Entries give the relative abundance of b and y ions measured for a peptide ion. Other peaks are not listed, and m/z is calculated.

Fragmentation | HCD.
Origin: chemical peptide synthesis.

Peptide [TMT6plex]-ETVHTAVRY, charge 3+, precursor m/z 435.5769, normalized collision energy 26
182.081	2	y1
305.171	1	y5^2
338.182	2	y2
348.698	32	b4^2
359.213	3	b1
373.701	23	y6^2
399.221	14	b5^2
434.740	5	b6^2
437.251	11	y3
460.260	31	b2
473.759	2	y8^2
484.274	2	b7^2
508.288	37	y4
559.329	99	b3
609.336	100	y5
696.388	4	b4
746.394	11	y6

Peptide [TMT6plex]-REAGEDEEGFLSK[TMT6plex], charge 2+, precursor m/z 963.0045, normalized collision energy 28
376.276	26	y1
386.271	23	b1
463.308	32	y2
515.314	11	b2
576.392	11	y3
586.351	5	b3
723.460	5	y4
731.854	4	b11^2
772.415	19	b5
775.370	4	b12^2
780.482	36	y5
887.442	100	b6
909.524	17	y6
1016.485	11	b7
1038.567	68	y7
1145.527	14	b8
1153.594	10	y8
1410.695	4	y11
1462.701	3	b11
1539.738	5	y12

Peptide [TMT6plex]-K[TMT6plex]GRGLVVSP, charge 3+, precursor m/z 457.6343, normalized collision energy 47
116.071	100	y1
203.103	26	y2
294.218	2	b1^2
322.728	2	b2^2
400.779	9	b3^2
429.290	14	b4^2
485.832	24	b5^2
535.366	11	b6^2
584.900	1	b7^2
587.428	2	b1
644.450	1	b2
970.656	1	b5

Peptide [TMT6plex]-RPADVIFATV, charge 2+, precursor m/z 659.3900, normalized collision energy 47
118.086	10	y1
219.134	31	y2
384.732	55	b5^2
386.271	34	b1
441.274	34	b6^2
514.808	10	b7^2
554.361	3	b3
669.388	100	b4
768.457	31	b5
881.541	14	b6

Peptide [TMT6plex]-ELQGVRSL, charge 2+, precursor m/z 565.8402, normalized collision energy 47
132.102	17	y1
219.134	14	y2
359.213	100	b1
375.235	11	y3
456.777	7	b6^2
472.297	60	b2
474.303	3	y4
500.293	6	b7^2
531.325	13	y5
600.355	55	b3
657.377	84	b4
659.383	23	y6
756.445	18	b5
772.468	22	y7

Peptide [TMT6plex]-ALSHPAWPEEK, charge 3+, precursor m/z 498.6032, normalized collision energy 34
147.113	17	y1
276.155	22	y2
301.207	13	b1
319.695	38	b4^2
403.740	59	b6^2
405.198	3	y3
414.291	30	b2
428.714	38	y7^2
496.779	28	b7^2
501.323	100	b3
502.251	65	y4
545.306	9	b8^2
609.827	13	b9^2
638.382	73	b4
688.330	24	y5
759.367	18	y6
806.472	11	b6
856.420	24	y7
992.552	4	b7

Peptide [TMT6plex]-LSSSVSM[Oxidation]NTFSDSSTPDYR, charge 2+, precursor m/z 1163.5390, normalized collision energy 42
175.119	21	y1
338.182	100	y2
343.254	19	b1
430.286	14	b2
453.209	1	y3
517.318	9	b3
550.262	8	y4
604.350	19	b4
651.310	2	y5
703.419	10	b5
738.342	2	y6
790.451	9	b6
825.374	19	y7
940.401	1	y8
1027.433	2	y9
1174.501	2	y10
1275.549	1	y11

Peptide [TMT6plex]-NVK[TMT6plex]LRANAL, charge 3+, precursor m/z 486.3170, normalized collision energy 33
132.102	34	y1
203.139	30	y2
344.213	20	b1
400.773	100	b3^2
443.282	23	b2
457.315	64	b4^2
507.835	16	y7^2
535.366	9	b5^2
557.369	27	y8^2
627.906	14	b7^2
663.424	11	b8^2

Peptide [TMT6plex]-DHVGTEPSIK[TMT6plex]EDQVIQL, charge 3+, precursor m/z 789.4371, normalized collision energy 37
132.102	11	y1
241.632	10	b2^2
260.160	23	y2
291.166	7	b3^2
319.677	27	b4^2
345.197	44	b1
370.200	15	b5^2
373.245	5	y3
434.722	54	b6^2
482.256	100	b2
483.248	28	b7^2
526.764	10	b8^2
581.324	57	b3
638.346	23	b4
739.394	18	b5
761.935	23	b10^2
826.456	12	b11^2
868.436	57	b6
883.970	88	b12^2
947.999	77	b13^2
997.533	28	b14^2
1052.521	3	b8
1054.075	7	b15^2

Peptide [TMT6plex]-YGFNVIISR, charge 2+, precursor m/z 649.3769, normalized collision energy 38
175.119	98	y1
262.151	18	y2
375.235	14	y3
393.234	28	b1
450.255	18	b2
488.319	11	y4
587.388	9	y5
597.323	19	b3
701.430	11	y6
711.366	100	b4
810.435	95	b5
848.499	8	y7
905.520	42	y8
923.519	49	b6
1036.603	13	b7

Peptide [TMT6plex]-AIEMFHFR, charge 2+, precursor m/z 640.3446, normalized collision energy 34
175.119	96	y1
301.207	63	b1
322.187	19	y2
414.291	22	b2
459.246	13	y3
479.755	56	b6^2
543.334	46	b3
553.289	17	b7^2
606.315	8	y4
674.374	51	b4
737.355	49	y5
821.443	100	b5
866.398	35	y6
958.502	44	b6
979.482	38	y7

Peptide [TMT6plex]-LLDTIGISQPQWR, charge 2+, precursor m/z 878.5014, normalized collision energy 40
175.119	45	y1
343.254	86	b1
361.198	13	y2
456.338	26	b2
489.257	1	y3
571.365	100	b3
586.310	39	y4
672.413	48	b4
714.368	7	y5
785.497	19	b5
801.400	11	y6
842.518	56	b6
914.484	5	y7
955.603	12	b7
971.506	21	y8
1042.635	8	b8
1084.590	8	y9
1170.693	4	b9
1185.637	41	y10
1300.664	10	y11
1413.749	11	y12

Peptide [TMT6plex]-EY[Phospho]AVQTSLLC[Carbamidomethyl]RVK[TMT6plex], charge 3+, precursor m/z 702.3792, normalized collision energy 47
359.213	47	b1
376.276	100	y1
452.784	5	y5^2
475.344	33	y2
602.242	26	b2
631.445	5	y3
673.280	61	b3
772.348	39	b4
791.476	5	y4
900.407	12	b5
904.560	6	y5
1104.676	7	y7
1205.724	9	y8
1333.782	6	y9